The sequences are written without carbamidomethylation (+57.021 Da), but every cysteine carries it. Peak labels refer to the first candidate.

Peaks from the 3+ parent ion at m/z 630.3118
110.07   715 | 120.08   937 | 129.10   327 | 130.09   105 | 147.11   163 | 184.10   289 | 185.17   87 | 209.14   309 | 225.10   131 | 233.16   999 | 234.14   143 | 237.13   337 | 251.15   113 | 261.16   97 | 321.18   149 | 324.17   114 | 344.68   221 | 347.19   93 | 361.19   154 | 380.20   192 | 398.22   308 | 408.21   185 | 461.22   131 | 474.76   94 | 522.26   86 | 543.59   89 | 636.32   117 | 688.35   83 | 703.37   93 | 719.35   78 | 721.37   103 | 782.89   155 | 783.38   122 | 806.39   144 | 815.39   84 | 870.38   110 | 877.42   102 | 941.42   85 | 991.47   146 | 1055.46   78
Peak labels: 233.16 [a2]; 120.08 [imm F]; 110.07 [imm H]; 237.13 [int HV]; 129.10 [y1-H2O]; 209.14 [int HV-CO]; 398.22 [b3]; 408.21 [y4]; 147.11 [y1]; 361.19 [b6++]; 321.18 [y3]; 991.47 [y9-CH4SO]; 806.39 [y7-CH4SO]; 234.14 [y2]; 225.10 [int SH]; 461.22 [int HVSH]; 636.32 [y5]; 324.17 [int HVS]; 251.15 [int IH]; 870.38 [y7]; 130.09 [y1-NH3]; 877.42 [y8-CH4SO]; 261.16 [b2]; 474.76 [b8++]; 703.37 [b6-H2O]; 543.59 [y14+++]; 941.42 [y8]; 1055.46 [y9]; 719.35 [y6-CH4SO]
Candidate peptides:
#1 FIHVSHLNASM[Oxidation]K[Succinyl]SSSK [99%]
Modified residues: oxidation on M11 and succinylation on K12; Chemical formula: C81H129N23O27S; Monoisotopic mass: 1887.9149 Da; Error: -0.7 ppm; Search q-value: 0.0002; Protein match: NADH dehydrogenase [ubiquinone] 1 alpha subcomplex subunit 9, mitochondrial (Ndufa9, Q9DC69); Observed mass: 1887.914 Da; Residues whose order the peaks leave open: F1-I2, V4-H6, S10-M11

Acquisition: The sample was sourced from Mus musculus. The study asks how lysine succinylation of brain proteins changes after intracerebral hemorrhage in mice. Hemorrhage was induced by collagenase injection into the left striatum, with saline-injected sham controls. Brain tissue was taken 3 days later for label-free quantitative succinylproteomics, with three biological replicates per group. The sample: strain: C57BL/6; material: brain tissue; treatment: sham (saline injection); time: 3 days after surgery; extract: succinyllysine-enriched peptides. Enzyme used for proteolysis: trypsin. The spectra come from Q Exactive HF, and fragmentation was by HCD.